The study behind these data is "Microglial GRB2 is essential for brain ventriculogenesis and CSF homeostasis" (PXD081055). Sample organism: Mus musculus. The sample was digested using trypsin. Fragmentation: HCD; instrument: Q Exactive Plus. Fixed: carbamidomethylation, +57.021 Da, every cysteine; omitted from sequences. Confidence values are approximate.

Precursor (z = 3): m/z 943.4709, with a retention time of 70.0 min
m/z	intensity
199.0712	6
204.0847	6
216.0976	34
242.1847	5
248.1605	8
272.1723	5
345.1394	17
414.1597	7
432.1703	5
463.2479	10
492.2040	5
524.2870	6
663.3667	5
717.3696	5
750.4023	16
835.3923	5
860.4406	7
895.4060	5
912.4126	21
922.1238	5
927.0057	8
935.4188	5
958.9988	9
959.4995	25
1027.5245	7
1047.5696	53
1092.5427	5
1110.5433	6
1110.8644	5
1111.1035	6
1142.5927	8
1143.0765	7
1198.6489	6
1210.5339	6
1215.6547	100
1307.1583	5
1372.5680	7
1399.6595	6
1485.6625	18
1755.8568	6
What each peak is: 248.1605 y2 +TK, 463.2479 y4 +SQ, 663.3667 y6 +SI, 750.4023 y7 +S, 1047.5696 y10 +PSI, 524.2870 y10(2+), 1215.6547 y12 +PA, 958.9988 y18(2+), 1027.5245 y19(2+) +H, 1142.5927 y21(2+) +TE, 1307.1583 y24(2+) +ESL, 216.0976 b2 +SQ, 345.1394 b3 +E, 432.1703 b4 +S, 912.4126 b8, 1372.5680 b12, 1485.6625 b13 +L, 927.0057 y18-CH4SO(2+), 199.0712 b2-NH3, 414.1597 b4-H2O, 242.1847 internal-LK
What it could be:
1) SQESLTEHPSEM(ox)LKPAPSISSISQTK, 0.99
Monoisotopic mass: 2827.3910 Da
Error: -0.0 ppm
Explained intensity: 74%